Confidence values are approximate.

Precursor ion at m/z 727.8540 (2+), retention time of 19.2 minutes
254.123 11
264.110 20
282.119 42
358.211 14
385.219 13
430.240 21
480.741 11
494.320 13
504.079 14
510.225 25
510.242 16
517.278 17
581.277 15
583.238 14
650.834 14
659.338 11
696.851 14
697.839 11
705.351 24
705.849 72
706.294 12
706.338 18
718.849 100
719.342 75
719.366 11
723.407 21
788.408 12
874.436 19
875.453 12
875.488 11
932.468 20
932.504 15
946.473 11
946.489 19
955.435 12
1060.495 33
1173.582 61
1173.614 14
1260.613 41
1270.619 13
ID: H(cam)SLDASQGTATGPR
Estimated confidence: 0.70
Could also be: (cam)-HSLDASQGTATGPR (prob. 0.20)
These differ only in where the modification sits.
Measured neutral mass: 1453.693 Da
Peak assignments (top candidate): 718.849 -> parent-H2O 2+; 719.342 -> parent-NH3 2+; 1173.582 -> y12; 282.119 -> b2; 1260.613 -> y13; 1060.495 -> y11; 510.225 -> b4; 430.240 -> y4; 264.110 -> b2-H2O; 874.436 -> y9; 254.123 -> a2; 659.338 -> y7

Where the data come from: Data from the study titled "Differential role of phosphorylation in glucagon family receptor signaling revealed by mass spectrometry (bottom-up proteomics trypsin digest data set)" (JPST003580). This one is from Homo sapiens. FreeStyle 293-F lysates; anti-FLAG (or streptavidin) enrichment on AssayMap Bravo; reduction, alkylation, trypsin/Lys-C digest; nanoElute C18 80 min gradient on timsTOF Pro, DDA-PASEF and DIA-PASEF; Mascot search and Skyline quantification. Sample conditions: strain: FreeStyle 293-F; material: cells; treatment: biotinylated GCGR antagonist; dose: 1 µM; time: 10 min. Digestion of the proteins employed trypsin.